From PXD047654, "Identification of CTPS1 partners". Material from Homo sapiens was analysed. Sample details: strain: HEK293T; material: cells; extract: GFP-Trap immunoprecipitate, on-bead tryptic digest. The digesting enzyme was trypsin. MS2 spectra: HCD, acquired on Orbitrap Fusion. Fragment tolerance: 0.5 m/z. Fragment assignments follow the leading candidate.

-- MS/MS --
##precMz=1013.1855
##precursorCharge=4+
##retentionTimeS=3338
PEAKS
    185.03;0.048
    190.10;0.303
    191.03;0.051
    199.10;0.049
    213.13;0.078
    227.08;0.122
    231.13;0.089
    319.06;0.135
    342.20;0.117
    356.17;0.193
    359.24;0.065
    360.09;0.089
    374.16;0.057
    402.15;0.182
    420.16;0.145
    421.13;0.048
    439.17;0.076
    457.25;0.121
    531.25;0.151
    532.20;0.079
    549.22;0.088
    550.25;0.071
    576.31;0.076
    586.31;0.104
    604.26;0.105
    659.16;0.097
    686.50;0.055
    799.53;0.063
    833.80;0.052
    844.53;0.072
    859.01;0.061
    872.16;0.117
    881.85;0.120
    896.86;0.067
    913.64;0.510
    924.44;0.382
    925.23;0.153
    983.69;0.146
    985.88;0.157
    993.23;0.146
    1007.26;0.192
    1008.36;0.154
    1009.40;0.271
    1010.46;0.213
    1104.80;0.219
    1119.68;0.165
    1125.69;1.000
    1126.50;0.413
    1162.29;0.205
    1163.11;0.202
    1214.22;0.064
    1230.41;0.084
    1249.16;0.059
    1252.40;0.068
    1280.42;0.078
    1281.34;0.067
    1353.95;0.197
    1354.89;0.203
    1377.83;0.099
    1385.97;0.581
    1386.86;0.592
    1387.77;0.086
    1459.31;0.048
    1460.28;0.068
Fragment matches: 686.50: y17 3+ | 1385.97: y24 2+ | 924.44: y24 3+ | 1459.31: y25 2+ +F | 190.10: b1 +(ac)-M(ox) | 319.06: b2 +E | 420.16: b3 +T | 549.22: b4 +E | 1280.42: b10 | 1354.89: b23 2+ | 604.26: y5-H2O | 1009.40: y8-H2O | 402.15: b3-H2O | 531.25: b4-H2O | 659.16: b5-H2O | 421.13: b3 isotope | 1010.46: y8-H2O isotope | 1281.34: b10 isotope
Possible peptides:
- (ac)-M(ox)ETEQPEETFPNTETNGEFGKRPAEDM(ox)EEEQAFK, probability 0.90
Modified residues: acetylation on the N-terminus, oxidation on M1 and oxidation on M27 | Calculated monoisotopic mass: 4048.7103 Da | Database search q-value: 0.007 | Protein match: Heterogeneous nuclear ribonucleoprotein K (HNRNPK, P61978) | Residues: 1-34 | Stretches of unproven order: Q5-T9, P11-G17, E18-P23, A24-K34